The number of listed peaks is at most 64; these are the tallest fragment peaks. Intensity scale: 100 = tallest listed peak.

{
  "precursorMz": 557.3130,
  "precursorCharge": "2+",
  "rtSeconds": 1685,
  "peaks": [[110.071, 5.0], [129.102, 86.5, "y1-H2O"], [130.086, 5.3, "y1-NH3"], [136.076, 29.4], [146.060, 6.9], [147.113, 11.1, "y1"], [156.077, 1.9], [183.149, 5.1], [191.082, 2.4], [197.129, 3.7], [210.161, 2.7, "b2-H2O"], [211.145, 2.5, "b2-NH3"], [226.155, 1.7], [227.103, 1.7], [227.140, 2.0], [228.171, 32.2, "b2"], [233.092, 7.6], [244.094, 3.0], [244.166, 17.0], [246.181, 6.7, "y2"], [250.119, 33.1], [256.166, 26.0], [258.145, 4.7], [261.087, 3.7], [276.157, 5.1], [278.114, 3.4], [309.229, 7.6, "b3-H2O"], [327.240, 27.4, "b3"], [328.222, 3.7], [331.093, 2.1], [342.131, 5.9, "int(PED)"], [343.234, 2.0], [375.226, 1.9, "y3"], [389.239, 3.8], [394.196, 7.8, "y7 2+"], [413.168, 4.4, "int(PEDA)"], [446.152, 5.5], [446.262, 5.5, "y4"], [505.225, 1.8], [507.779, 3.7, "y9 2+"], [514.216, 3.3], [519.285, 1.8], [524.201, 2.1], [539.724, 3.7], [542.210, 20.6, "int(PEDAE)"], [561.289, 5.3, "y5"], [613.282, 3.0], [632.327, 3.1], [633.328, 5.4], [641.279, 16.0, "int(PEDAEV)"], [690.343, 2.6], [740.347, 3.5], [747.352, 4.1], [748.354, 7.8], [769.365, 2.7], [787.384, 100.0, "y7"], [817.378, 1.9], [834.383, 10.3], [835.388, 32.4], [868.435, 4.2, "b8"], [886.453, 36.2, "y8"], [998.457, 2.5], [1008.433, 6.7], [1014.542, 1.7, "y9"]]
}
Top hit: VKVPEDAEVK [confident, 99%]
Modified residues: none
Monoisotopic mass: 1112.6077 Da
Precursor mass error: +3.3 ppm
Matched intensity: 59%
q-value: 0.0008
Source protein: Solute carrier family 3 member 2a (slc3a2a, F1QSI9)
Protein positions: 38-47
Organism: Danio rerio
Probably mixed in: NYSDNELEK/2 at m/z 556.25, with 276.157 is y2, 278.114 is b2, 389.239 is y3, 632.327 is y5, 747.352 is y6, 834.383 is y7

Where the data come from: Source species: Danio rerio. Recorded for this sample: material: gut; genotype: wild type. The protein sample was treated with trypsin for digestion. Fragmentation: HCD; instrument: Orbitrap Exploris 480.